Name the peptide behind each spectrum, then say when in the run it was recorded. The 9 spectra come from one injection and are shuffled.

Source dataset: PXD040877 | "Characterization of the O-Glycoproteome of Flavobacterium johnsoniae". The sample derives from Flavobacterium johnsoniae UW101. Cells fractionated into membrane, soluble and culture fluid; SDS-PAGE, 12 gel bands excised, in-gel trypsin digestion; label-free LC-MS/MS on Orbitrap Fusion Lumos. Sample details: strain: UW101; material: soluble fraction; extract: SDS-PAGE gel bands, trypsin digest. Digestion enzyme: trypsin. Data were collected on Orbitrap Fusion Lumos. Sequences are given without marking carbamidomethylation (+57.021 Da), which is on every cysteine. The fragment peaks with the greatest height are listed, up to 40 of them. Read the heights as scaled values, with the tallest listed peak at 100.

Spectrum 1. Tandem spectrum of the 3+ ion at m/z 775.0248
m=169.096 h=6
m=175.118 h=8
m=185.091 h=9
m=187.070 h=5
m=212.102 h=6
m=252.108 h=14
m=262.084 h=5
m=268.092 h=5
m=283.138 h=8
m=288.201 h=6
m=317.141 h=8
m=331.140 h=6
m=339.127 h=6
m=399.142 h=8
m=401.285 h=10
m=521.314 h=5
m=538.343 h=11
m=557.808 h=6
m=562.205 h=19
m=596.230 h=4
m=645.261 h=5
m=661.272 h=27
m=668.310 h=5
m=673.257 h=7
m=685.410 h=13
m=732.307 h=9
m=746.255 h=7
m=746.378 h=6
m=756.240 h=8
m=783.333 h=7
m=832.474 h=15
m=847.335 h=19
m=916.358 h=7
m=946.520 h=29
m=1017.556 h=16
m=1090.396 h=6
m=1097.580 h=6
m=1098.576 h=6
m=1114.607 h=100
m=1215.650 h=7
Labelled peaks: y1 175.118, y2 288.201, y3 401.285, y4 538.343, y5 685.410, y6 832.474, y7 946.520, y8 1017.556, y9 1114.607, y9^2 557.808, y10 1215.650, b2 252.108, b3 399.142, b4 562.205, b5 661.272, b5^2 331.140, b6 732.307, b7 847.335, y4-NH3 521.314, y9-NH3 1097.580, b6-CH4SO 668.310, b7-CH4SO 783.333, b9-H2O 1090.396, b10-H2O^2 596.230, internal-PA 169.096, internal-AD 187.070, internal-NM(ox) 262.084, internal-PAN 283.138, y9-NH3 M+1 1098.576
Plausible peptides: {"HNM(ox)YVADCTTPANFFHLLR": 0.99}
Elution time: 36.0 minutes

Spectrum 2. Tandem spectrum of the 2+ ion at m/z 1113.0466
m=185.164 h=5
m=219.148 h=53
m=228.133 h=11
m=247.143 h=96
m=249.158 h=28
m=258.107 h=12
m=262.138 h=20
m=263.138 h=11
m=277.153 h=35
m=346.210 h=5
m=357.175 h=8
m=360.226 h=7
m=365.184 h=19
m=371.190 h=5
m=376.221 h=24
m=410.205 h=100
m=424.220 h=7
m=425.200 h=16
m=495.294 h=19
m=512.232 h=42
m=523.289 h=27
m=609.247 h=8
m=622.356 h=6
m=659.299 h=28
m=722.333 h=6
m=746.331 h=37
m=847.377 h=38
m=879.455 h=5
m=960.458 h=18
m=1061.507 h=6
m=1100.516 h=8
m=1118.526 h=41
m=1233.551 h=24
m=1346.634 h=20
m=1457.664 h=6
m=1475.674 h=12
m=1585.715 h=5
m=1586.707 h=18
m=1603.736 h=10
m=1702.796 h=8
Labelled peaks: y2 262.138, y3 425.200, y4 512.232, y5 659.299, y6 746.331, y7 847.377, y8 960.458, y9 1061.507, y10 1118.526, y11 1233.551, y12 1346.634, y13 1475.674, y14 1603.736, y15 1702.796, b2 247.143, b3 410.205, b4 523.289, b5 622.356, b7 879.455, y10-H2O 1100.516, y13-H2O 1457.664, y14-H2O 1585.715, y14-NH3 1586.707, a2 219.148, a4 495.294, internal-VQ 228.133, internal-YL-CO 249.158, internal-QE 258.107, internal-VY 263.138, internal-YL 277.153, internal-VQE 357.175, internal-QEL 371.190, internal-VYL 376.221
Plausible peptides: {"FVYLVQELDGTLTSFSYDK": 0.99}
Elution time: 48.0 minutes

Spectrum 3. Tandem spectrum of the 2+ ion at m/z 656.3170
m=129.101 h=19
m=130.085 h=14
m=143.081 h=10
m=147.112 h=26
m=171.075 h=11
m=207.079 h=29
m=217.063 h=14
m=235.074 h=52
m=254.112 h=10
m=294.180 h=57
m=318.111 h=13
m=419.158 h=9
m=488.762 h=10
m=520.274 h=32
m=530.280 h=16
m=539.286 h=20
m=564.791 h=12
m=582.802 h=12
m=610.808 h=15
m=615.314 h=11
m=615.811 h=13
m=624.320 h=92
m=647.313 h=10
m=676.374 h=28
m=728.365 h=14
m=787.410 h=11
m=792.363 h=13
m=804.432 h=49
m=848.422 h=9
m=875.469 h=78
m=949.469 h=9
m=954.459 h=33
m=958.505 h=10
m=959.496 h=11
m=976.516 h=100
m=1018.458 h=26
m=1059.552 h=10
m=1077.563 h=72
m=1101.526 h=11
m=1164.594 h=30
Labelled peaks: y1 147.112, y2 294.180, y4 520.274, y5 676.374, y6 804.432, y7 875.469, y8 976.516, y8^2 488.762, y9 1077.563, y9^2 539.286, y10 1164.594, y10^2 582.802, b2 235.074, b7 792.363, b9 1018.458, y1-H2O 129.101, y1-NH3 130.085, y6-NH3 787.410, y8-H2O 958.505, y8-NH3 959.496, y9-H2O 1059.552, y9-H2O^2 530.280, b2-CH4SO 171.075, b2-H2O 217.063, b3-H2O 318.111, b4-H2O 419.158, b7-CH4SO 728.365, b9-CH4SO 954.459, b10-CH4SO 1101.526, a2 207.079, p-CH4SO^2 624.320, p-H2O^2 647.313
Plausible peptides: {"M(ox)STTAQRPEFK": 0.99}
Elution time: 20.2 minutes

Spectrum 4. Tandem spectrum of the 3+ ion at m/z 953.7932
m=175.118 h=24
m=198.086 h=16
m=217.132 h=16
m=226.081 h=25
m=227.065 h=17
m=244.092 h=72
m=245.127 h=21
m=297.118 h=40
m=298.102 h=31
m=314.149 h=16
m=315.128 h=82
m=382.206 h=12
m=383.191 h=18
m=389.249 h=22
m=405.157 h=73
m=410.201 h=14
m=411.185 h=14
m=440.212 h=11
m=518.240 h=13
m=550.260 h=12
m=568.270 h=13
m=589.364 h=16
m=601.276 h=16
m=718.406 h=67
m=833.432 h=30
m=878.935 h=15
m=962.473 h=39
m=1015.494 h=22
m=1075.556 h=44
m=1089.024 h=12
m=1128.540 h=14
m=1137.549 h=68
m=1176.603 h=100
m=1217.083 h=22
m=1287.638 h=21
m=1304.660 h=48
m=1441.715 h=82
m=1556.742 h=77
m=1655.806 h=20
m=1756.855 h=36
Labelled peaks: y1 175.118, y3 389.249, y5 589.364, y6 718.406, y7 833.432, y8 962.473, y9 1075.556, y10 1176.603, y11 1304.660, y12 1441.715, y13 1556.742, y14 1655.806, y15 1756.855, y15^2 878.935, y17^2 1015.494, y18^2 1089.024, y19^2 1137.549, b2 244.092, b3 315.128, y11-NH3 1287.638, y19-H2O^2 1128.540, b2-H2O 226.081, b2-NH3 227.065, b3-H2O 297.118, b3-NH3 298.102, b4-H2O 410.201, b4-NH3 411.185, b6-H2O 568.270, internal-PF-CO 217.132, internal-PF 245.127, internal-PFC 405.157, internal-PFCI 518.240
Plausible peptides: {"QDALGTPFCITVDHQTLEDETVTIR": 0.99}
Elution time: 39.6 minutes

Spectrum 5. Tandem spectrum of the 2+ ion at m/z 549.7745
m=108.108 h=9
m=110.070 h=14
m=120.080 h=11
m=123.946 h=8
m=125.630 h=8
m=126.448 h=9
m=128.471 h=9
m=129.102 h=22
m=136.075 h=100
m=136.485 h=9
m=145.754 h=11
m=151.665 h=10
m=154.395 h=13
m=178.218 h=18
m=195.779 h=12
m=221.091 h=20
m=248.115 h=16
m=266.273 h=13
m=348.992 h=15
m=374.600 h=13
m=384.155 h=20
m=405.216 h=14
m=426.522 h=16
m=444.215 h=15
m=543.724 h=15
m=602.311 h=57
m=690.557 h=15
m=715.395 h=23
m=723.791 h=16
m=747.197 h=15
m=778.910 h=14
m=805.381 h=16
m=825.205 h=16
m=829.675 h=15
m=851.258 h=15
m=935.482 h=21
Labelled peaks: y5 602.311, y6 715.395, y8 935.482, b2 221.091, b3 384.155, y1-H2O 129.102, b7-H2O 805.381, imm. Y 136.075
Plausible peptides: {"YGYLPTQEK": 0.98}
Elution time: 26.7 minutes

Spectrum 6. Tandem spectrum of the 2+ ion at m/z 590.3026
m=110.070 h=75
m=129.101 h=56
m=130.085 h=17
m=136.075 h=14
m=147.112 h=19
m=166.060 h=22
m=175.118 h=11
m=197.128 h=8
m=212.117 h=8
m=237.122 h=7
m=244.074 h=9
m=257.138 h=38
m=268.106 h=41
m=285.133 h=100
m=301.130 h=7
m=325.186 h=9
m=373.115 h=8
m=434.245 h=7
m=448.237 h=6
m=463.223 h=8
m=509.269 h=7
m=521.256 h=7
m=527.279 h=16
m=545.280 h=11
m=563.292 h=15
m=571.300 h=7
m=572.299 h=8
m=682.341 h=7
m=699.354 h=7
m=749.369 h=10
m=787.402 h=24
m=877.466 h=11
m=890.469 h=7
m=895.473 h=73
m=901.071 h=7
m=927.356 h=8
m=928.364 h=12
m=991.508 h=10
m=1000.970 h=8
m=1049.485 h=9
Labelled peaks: y1 147.112, y4 571.300, y5 699.354, y7 895.473, y7^2 448.237, b2 285.133, y1-H2O 129.101, y1-NH3 130.085, y7-H2O 877.466, a2 257.138, internal-PV 197.128, internal-PVQ 325.186, internal-PVQHT 563.292, internal-PVQHTW 749.369, imm. H 110.070
Plausible peptides: {"FHPVQHTWK": 0.99}
Elution time: 21.0 minutes

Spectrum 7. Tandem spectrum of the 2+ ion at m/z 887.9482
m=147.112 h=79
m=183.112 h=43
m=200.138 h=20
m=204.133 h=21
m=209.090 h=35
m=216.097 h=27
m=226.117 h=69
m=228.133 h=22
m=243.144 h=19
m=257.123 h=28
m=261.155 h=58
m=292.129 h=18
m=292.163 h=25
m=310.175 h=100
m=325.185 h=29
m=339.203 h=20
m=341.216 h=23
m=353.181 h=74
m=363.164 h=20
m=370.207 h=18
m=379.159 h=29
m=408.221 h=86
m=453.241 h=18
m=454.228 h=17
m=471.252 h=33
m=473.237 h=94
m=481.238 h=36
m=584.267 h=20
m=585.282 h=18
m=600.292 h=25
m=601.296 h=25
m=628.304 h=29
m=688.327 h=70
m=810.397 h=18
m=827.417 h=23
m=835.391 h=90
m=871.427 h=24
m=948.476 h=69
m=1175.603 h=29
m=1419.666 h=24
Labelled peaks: y1 147.112, y2 310.175, y3 473.237, y4 601.296, y5 688.327, y6 835.391, y7 948.476, y9 1175.603, y11 1419.666, b2 228.133, b4 471.252, b5 600.292, b7 827.417, y2-H2O 292.163, y4-NH3 584.267, b3-NH3 339.203, b4-H2O 453.241, b4-NH3 454.228, b7-NH3 810.397, a2 200.138, internal-SQ 216.097, internal-NK 243.144, internal-QY 292.129, internal-NLL 341.216, internal-FSQ 363.164, internal-SQY 379.159
Plausible peptides: {"LNKDENLLFSQYYK": 0.99}
Elution time: 32.5 minutes

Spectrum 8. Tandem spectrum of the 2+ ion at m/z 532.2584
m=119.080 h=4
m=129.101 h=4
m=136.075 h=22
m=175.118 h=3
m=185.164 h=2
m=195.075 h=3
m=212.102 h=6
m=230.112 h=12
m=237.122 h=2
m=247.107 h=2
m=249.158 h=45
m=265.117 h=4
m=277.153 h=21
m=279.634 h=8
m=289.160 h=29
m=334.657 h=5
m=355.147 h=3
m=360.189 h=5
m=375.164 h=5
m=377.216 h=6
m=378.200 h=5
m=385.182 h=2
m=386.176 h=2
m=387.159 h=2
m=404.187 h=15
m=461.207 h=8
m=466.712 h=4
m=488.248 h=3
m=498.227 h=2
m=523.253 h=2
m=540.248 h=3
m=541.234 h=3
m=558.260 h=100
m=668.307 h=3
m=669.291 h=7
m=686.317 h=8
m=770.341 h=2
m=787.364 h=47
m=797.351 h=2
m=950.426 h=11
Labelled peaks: y1 175.118, y3 289.160, y4 404.187, y5 461.207, y6 558.260, y6^2 279.634, y7 686.317, y8 787.364, y9 950.426, b2 277.153, b3 378.200, y4-H2O 386.176, y4-NH3 387.159, y6-H2O 540.248, y6-NH3 541.234, y7-H2O 668.307, y7-NH3 669.291, y7-H2O^2 334.657, y8-NH3 770.341, y8-H2O^2 385.182, y9-H2O^2 466.712, b3-H2O 360.189, b4-H2O 488.248, a2 249.158, p-H2O^2 523.253, internal-TQ-H2O 212.102, internal-TQ 230.112, internal-YT-CO 237.122, internal-YT-H2O 247.107, internal-YT 265.117, imm. Y 136.075
Plausible peptides: {"IYTQPGDGGR": 0.99}
Elution time: 21.0 minutes

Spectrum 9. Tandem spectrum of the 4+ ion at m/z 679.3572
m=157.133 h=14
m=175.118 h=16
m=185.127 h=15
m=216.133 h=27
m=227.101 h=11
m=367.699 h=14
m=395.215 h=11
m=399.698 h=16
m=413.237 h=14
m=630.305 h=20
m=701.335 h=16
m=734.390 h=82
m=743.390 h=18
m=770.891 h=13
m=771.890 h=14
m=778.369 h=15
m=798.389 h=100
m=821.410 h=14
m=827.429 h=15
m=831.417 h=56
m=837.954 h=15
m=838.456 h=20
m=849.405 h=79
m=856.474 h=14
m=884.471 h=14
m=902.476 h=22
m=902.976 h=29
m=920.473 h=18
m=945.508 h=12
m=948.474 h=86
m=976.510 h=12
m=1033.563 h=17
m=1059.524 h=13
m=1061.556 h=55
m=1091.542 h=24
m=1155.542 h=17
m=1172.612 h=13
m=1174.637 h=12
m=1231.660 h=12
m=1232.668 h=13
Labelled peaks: y1 175.118, y5 701.335, y6 798.389, y6^2 399.698, y9 1155.542, y13^2 770.891, y14^2 827.429, b6 778.369, b7 849.405, b8 948.474, b9 1061.556, b10 1174.637, b11 1231.660, b15^2 837.954, b16^2 902.476, y3-CH4SO 395.215, y6-CH4SO 734.390, y6-CH4SO^2 367.699, y8-CH4SO 976.510, y9-CH4SO 1091.542, a7 821.410, a8 920.473, a9 1033.563, internal-SK 216.133, internal-PE 227.101, b15^2 M+1 838.456, b16^2 M+1 902.976, b11 M+1 1232.668
Plausible peptides: {"YDRETIAVLLGISKDEIPEIM(ox)HR": 0.99}
Likely also present: AILDLPLGNTDSK, charge 2, m/z 678.87; its peaks: b2 185.127, b4 413.237, y8 831.417, y10 1059.524, y11 1172.612
Elution time: 38.5 minutes